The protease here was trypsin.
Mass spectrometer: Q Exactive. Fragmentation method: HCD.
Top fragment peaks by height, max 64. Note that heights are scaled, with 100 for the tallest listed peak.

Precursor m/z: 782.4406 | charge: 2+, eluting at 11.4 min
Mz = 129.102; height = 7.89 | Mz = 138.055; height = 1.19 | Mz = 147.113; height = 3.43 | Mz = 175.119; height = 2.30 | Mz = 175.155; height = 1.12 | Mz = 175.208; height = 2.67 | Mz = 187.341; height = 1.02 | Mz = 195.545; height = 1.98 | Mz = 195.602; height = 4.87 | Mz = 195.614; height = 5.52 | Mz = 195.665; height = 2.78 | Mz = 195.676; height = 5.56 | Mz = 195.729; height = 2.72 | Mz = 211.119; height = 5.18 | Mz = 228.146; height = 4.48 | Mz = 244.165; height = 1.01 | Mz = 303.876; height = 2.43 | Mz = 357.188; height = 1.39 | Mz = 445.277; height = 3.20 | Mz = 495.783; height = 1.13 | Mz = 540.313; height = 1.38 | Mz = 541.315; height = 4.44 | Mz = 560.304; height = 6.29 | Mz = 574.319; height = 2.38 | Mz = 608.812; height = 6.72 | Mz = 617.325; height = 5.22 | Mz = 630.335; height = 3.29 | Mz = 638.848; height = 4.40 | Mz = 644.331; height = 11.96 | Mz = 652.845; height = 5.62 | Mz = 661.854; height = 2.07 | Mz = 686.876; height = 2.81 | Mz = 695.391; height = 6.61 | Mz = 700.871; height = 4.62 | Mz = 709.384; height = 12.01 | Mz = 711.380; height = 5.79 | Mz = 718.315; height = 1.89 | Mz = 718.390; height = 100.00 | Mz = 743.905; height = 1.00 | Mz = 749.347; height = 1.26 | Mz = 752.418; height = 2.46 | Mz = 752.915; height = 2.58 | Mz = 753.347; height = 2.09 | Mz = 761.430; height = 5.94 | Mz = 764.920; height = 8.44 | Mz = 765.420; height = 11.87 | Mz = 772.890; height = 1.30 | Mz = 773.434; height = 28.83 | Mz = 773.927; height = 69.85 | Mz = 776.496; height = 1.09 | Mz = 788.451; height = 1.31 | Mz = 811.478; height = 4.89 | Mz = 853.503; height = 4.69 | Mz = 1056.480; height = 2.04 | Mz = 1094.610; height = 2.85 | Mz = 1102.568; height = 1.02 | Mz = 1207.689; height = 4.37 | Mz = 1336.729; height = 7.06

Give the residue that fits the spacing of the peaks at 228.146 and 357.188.
A residue mass of 129.043, that of glutamate (E), matches the observed gap of 129.042.

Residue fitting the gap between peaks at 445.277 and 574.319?
Observed difference: 129.042. Matching residue: glutamate (E). Residue mass: 129.043.

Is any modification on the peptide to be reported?
No modification to report.

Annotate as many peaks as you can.
147.113: y1 | 445.277: y4 | 574.319: y5 | 711.380: y6 | 1094.610: y10 | 1207.689: y11 | 1336.729: y12 | 228.146: b2 | 357.188: b3 | 853.503: b8 | 495.783: b9(2+) | 560.304: b10(2+) | 617.325: b11(2+) | 652.845: b12(2+) | 709.384: b13(2+) | 129.102: y1-H2O | 211.119: b2-NH3 | 1102.568: b10-NH3 | 608.812: b11-NH3(2+) | 644.331: b12-NH3(2+) | 700.871: b13-NH3(2+) | 773.434: parent-H2O(2+) | 773.927: parent-NH3(2+)

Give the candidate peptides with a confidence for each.
- ARELGLGRHENAIK (99%)

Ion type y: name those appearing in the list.
y1, y4, y5, y6, y10, y11 and y12.

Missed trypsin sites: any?
2; cleavage was missed after R2 and R8.

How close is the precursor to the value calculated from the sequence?
Calc. m/z 782.4393, error +1.6 ppm.